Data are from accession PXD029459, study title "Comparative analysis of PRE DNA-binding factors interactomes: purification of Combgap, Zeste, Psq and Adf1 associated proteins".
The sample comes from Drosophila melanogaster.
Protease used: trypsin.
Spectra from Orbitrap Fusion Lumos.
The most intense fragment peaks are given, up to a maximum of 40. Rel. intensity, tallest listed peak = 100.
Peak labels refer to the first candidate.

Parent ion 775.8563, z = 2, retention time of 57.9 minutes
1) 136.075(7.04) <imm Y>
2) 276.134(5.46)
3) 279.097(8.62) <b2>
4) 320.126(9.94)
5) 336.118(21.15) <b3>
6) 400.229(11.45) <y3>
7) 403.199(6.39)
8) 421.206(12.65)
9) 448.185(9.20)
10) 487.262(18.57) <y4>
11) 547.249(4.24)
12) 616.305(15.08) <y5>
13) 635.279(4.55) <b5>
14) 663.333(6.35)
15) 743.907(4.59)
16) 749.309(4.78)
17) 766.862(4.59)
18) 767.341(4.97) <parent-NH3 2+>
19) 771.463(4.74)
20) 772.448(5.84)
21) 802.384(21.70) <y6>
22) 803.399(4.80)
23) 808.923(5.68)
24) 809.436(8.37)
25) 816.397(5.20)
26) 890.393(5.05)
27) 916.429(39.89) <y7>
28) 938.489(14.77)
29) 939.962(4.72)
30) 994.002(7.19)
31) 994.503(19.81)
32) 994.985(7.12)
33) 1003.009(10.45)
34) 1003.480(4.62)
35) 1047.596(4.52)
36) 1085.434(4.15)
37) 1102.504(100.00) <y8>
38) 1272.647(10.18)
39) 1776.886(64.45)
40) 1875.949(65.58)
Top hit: YDGIWNWESPQR
P(correct): 99%
Molecular formula: C71H95N19O21
Monoisotopic mass: 1549.6950 Da
Precursor mass error: +2.0 ppm
Cleavages seen: 8 of 11
Order taken from the database: Y1-D2, P10-R12
Likely interfering peptide: DGFQVC(cam)MDVSHFKPSELVVK/3 at m/z 774.71, with 320.126 b3; 448.185 b4; 547.249 b5; 771.463 y7